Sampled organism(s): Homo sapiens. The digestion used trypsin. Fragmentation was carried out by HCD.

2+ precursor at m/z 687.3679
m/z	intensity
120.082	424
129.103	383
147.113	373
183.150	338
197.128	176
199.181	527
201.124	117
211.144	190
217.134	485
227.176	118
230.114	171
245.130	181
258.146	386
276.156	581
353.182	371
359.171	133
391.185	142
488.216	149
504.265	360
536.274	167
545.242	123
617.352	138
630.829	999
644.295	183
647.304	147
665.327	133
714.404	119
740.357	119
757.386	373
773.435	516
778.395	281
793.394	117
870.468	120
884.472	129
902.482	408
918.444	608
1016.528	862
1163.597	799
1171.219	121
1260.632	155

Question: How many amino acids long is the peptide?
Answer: 12 residues.

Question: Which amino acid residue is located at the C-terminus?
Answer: That is lysine (K).

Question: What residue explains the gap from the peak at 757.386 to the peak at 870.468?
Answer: Gap 113.082: leucine or isoleucine (L/I), residue mass 113.084.

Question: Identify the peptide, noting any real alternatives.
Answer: LPFNEGVILN[+0.9840]EK, almost certain

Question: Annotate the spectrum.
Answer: 120.08 [Imm-F], 129.10 [y(1)-18], 147.11 [y(1)], 183.15 [a(2)], 199.18 [int. IL-28], 211.14 [b(2)], 217.13 [int. PF-28], 227.18 [int. IL], 245.13 [int. PF], 258.15 [y(2)-18], 276.16 [y(2)], 359.17 [int. PFN], 391.19 [y(3)], 488.22 [int. PFNE], 504.27 [y(4)], 617.35 [y(5)], 630.83 [y(11)(2+)], 740.36 [b(7)-17], 757.39 [b(7)], 773.44 [y(7)], 870.47 [b(8)], 884.47 [y(8)-18], 902.48 [y(8)], 1016.53 [y(9)], 1163.60 [y(10)], 1260.63 [y(11)]

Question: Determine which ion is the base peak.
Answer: The identity of the m/z 630.829 peak is y(11)(2+): the last 11 residues (PFNEGVILNEK), charge 2+.